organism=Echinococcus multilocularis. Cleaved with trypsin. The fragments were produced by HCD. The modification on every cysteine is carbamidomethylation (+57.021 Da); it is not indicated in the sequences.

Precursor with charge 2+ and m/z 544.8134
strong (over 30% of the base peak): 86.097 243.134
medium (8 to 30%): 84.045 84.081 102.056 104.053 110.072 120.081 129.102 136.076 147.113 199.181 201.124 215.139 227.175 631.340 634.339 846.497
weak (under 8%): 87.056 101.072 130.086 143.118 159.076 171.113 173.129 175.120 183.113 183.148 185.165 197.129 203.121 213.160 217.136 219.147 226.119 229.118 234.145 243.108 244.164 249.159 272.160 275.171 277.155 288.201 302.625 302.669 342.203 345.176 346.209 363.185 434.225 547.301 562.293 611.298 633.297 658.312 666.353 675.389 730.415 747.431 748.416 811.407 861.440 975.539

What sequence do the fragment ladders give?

Since the precursor at m/z 544.8134 has charge 2+, its neutral mass is 1087.612 Da.

y ladder as read from the C-terminus, with water plus a proton (19.018) as the base:
y1 147.113: +128.095 = K
y2 234.145: +87.032 = S
y3 363.185: +129.040 = E
y4 434.225: +71.040 = A
y5 547.301: +113.076 = L/I
y6 634.339: +87.038 = S
y7 747.431: +113.092 = L/I
y8 846.497: +99.066 = V
y9 975.539: +129.042 = E
Mass difference, last y ion to MH+: 113.08 = L/I

b ions: N-terminus first, starting mass one proton (1.007):
b2 243.134: +242.127 = a gap that may be E + L/I, or K + N (this step gives no order)
b3 342.203: +99.069 = V

The match is LEVLSLAESK (calculated mass 1087.612 Da). The ladders do not distinguish L from I.

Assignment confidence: confident
Explained peaks: imm(E-H2O) = 84.045; imm(K-NH3) = 84.081; imm(L/I) = 86.097; imm(E) = 102.056; y1-H2O+ = 129.102; y1-NH3+ = 130.086; y1+ = 147.113; int LS-CO = 173.129; int LS-H2O = 183.113; int VL-CO = 185.165; int LS = 201.124; int VL = 213.160; a2+ = 215.139; int EV = 229.118; y2+ = 234.145; b2+ = 243.134; int SLA = 272.160; b3+ = 342.203; y3-H2O+ = 345.176; y3+ = 363.185; y4+ = 434.225; y5+ = 547.301; y6+ = 634.339; y7+ = 747.431; y8+ = 846.497; y9+ = 975.539